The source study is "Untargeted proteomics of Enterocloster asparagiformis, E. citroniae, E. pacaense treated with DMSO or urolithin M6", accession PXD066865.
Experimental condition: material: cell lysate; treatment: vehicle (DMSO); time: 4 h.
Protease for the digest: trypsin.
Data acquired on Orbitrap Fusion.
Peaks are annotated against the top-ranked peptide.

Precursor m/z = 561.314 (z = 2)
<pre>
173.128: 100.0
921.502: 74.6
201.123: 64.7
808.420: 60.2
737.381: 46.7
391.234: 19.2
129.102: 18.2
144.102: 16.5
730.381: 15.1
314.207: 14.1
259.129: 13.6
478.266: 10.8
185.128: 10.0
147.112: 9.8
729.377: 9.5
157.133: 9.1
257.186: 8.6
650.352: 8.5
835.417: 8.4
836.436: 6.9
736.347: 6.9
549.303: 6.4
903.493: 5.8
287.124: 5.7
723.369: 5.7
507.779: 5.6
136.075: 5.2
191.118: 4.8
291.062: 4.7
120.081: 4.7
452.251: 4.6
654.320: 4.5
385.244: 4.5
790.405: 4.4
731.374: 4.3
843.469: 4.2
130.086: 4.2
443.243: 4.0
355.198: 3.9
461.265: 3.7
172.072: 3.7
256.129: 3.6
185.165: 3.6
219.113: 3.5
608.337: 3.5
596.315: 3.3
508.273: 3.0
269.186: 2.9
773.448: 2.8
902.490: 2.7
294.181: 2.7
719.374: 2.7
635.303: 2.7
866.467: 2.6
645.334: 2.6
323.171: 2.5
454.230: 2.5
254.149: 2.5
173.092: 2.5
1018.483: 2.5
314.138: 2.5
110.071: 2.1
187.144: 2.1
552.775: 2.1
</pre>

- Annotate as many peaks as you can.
  F immonium at 120.081; y1-H2O at 129.102; y1-NH3 at 130.086; y1 at 147.112; internal IA-CO at 157.133; internal TA at 173.092; a2 at 173.128; internal IA at 185.128; b2 at 201.123; internal ASP at 256.129; y2 at 294.181; b3 at 314.207; b4 at 385.244; y3 at 391.234; y9-H2O(2+) at 452.251; y4 at 478.266; y5 at 549.303; y6 at 650.352; y7-H2O at 719.374; y7 at 737.381; y8-H2O at 790.405; y8 at 808.420; y9-H2O at 903.493; y9 at 921.502

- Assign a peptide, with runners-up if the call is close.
  TVIASTASPFK, probability 0.99

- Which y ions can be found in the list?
  y1, y2, y3, y4, y5, y6, y7, y8 and y9.

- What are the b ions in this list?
  b2, b3 and b4.

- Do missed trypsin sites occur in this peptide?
  No site was missed.

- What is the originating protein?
  Threonine synthase (thrC, C0CU22, [Clostridium] asparagiforme), residues 419 to 429.